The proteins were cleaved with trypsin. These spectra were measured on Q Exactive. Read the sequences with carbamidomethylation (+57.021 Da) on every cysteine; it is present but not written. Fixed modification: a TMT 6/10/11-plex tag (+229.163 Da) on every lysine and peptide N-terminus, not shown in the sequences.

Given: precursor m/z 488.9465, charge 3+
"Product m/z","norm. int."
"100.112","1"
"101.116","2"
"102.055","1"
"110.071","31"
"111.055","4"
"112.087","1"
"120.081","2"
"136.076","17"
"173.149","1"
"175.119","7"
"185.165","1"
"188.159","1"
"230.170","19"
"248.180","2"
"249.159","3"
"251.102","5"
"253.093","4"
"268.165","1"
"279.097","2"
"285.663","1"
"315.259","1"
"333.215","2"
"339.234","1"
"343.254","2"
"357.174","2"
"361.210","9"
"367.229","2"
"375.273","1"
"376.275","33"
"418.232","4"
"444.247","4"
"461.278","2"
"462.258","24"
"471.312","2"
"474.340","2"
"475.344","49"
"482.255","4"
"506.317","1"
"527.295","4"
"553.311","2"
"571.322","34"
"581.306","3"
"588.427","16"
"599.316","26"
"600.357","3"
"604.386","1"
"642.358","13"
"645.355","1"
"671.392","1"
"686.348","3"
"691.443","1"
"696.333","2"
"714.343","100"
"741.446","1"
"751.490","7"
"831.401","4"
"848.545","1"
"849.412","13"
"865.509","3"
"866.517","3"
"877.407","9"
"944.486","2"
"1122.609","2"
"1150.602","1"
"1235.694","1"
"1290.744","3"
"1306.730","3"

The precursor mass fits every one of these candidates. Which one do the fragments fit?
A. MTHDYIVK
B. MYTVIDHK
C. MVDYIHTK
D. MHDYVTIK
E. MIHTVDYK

A, sequence MTHDYIVK.

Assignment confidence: high
Peak identities:
376.275 y1
475.344 y2
588.427 y3
751.490 y4
866.517 y5
361.210 b1
462.258 b2
599.316 b3
714.343 b4
877.407 b5
444.247 b2-18
581.306 b3-18
696.333 b4-18
333.215 a1
571.322 a3
686.348 a4
849.412 a5
251.102 int DY-28
253.093 int HD
279.097 int DY
110.071 imm. H
136.076 imm. Y
230.170 cleaved tag